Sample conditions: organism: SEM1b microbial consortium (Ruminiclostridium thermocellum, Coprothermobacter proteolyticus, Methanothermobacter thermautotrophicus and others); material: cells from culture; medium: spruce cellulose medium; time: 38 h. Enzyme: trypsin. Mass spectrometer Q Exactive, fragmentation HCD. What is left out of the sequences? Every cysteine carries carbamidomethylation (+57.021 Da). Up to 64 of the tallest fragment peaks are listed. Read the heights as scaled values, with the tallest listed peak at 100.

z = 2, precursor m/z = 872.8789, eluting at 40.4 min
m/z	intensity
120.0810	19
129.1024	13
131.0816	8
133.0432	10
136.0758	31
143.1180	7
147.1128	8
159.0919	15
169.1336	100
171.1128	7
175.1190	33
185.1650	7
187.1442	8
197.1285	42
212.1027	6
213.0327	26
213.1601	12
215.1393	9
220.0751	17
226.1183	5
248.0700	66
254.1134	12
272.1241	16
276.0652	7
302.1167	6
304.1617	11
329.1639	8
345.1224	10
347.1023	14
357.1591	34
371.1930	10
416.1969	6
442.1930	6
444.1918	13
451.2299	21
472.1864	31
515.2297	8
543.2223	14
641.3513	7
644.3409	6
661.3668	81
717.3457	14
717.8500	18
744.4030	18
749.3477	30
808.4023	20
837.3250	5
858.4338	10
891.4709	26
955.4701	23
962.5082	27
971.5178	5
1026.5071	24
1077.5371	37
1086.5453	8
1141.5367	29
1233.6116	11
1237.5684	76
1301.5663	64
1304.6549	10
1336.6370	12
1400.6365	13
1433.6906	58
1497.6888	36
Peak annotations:
661.3668: y5
1237.5684: y10-CH4SO
248.0700: b2
1301.5663: y10
1433.6906: y12-CH4SO
1077.5371: y9-CH4SO
1497.6888: y12
357.1591: internal-CPV
175.1190: y1
472.1864: internal-PVCD
749.3477: y12^2+
1141.5367: y9
962.5082: y8-CH4SO
891.4709: y7-CH4SO
1026.5071: y8
955.4701: y7
451.2299: y3
808.4023: y6
120.0810: immonium F
744.4030: y6-CH4SO
717.8500: y12-CH4SO^2+ isotope
220.0751: a2
717.3457: y12-CH4SO^2+
347.1023: internal-CDA
543.2223: internal-PVCDA
1400.6365: y11
444.1918: b4
1336.6370: y11-CH4SO
304.1617: y2
133.0432: immonium C(cam)
345.1224: b3
644.3409: y5-NH3
416.1969: a4
Sequence: SCPVCDAFM[Oxidation]PIFER
Conf.: 99%
Mods: oxidation on M9 | Molecular formula: C75H113N19O23S3 | Precursor error: +0.8 ppm | Matched intensity: 68% | Cleavages seen: 11 of 13 | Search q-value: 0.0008 | From protein: Thioredoxin reductase (Cthe_1946, A3DGT5) | Residues whose order the peaks leave open: S1-C2, P10-I11